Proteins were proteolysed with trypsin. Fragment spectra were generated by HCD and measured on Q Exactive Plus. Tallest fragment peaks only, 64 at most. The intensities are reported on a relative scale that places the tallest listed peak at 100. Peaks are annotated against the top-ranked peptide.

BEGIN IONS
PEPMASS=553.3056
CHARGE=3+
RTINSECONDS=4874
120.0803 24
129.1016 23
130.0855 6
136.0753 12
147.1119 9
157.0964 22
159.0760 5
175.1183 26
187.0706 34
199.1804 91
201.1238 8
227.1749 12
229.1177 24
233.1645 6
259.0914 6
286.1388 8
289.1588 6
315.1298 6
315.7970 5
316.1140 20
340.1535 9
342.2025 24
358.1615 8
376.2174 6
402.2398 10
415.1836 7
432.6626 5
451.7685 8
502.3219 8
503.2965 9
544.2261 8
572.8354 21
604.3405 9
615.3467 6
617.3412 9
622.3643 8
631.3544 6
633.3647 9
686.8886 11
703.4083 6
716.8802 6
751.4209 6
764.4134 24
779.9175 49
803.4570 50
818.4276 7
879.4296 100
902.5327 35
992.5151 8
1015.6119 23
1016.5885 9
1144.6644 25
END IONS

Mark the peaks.
147.1119 y1 | 376.2174 y3 | 633.3647 y5 | 803.4570 y7 | 402.2398 y7^2+ | 902.5327 y8 | 451.7685 y8^2+ | 1015.6119 y9 | 1144.6644 y10 | 572.8354 y10^2+ | 622.3643 y11^2+ | 686.8886 y12^2+ | 751.4209 y13^2+ | 779.9175 y14^2+ | 157.0964 b2 | 286.1388 b3 | 415.1836 b4 | 130.0855 y1-NH3 | 615.3467 y5-H2O | 129.1016 a2 | 316.1140 internal GEE | 358.1615 internal EEV

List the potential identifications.
  VGEEVEIVGIKETQK, probability 99%
Apparently also in the isolation window: LIDFNGGTLR, 2+, precursor 553.30. Ions: 175.1183 y1 | 227.1749 b2 | 342.2025 b3 | 503.2965 y5 | 879.4296 y8 | 992.5151 y9